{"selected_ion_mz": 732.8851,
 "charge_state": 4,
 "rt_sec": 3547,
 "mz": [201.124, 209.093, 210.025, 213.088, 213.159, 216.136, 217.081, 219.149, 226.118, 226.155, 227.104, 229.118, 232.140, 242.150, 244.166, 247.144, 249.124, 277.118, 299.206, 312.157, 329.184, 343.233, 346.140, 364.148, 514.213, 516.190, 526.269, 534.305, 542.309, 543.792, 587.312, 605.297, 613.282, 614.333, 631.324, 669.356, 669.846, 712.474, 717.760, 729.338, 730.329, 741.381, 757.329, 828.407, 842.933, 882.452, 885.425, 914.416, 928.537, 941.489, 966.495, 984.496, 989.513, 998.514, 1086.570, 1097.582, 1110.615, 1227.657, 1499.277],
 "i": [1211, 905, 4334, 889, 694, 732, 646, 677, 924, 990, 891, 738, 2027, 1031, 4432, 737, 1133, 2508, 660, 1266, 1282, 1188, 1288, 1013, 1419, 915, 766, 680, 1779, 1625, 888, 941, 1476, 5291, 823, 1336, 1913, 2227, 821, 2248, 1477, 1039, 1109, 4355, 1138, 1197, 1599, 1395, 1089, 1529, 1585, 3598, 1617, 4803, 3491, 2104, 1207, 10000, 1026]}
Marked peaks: y(2) at 244.166; y(3) at 343.233; y(7) at 712.474; y(9) at 928.537; y(12) at 1227.657; y(12)++ at 614.333; y(16)++ at 842.933; b(2) at 216.136; b(7) at 729.338; b(8) at 828.407; b(9) at 941.489; b(10) at 998.514; b(11) at 1097.582; y(2)-H2O at 226.155; y(13)-H2O++ at 669.356; y(13)-NH3++ at 669.846; SL internal at 201.124; PE-H2O internal at 209.093; VI internal at 213.159; ES internal at 217.081; VF-CO internal at 219.149; QP internal at 226.118; PE internal at 227.104; EV internal at 229.118; LQ internal at 242.150; VF internal at 247.144; FE-CO internal at 249.124; FE internal at 277.118; AKV internal at 299.206; SLQ internal at 329.184; FES-H2O internal at 346.140; FES internal at 364.148; PETGE internal at 514.213; PSDTD internal at 516.190; PETGEV internal at 613.282
Plausible peptides:
* SKPETGEVIGVFESLQPSDTDLGAKVPK (0.90)
Modified residues: none
Elemental formula: C129H210N32O45
Calculated mass: 2927.5128 Da
Intensity explained: 64%
Backbone bonds with an ion: 12 of 27
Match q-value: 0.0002
Residues whose order the peaks leave open: S1-K2, P3-E7, E13-Q16, P17-D19, T20-D21, L22-K25, P27-K28

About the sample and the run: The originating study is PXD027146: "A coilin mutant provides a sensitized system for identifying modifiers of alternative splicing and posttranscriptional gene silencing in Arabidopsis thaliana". The biological material was derived from Arabidopsis thaliana. Sample conditions: strain: Col-0; material: seedlings; time: 2 weeks old. The digest was prepared with trypsin. The fragmentation method was HCD, and the measurements were made on Q Exactive.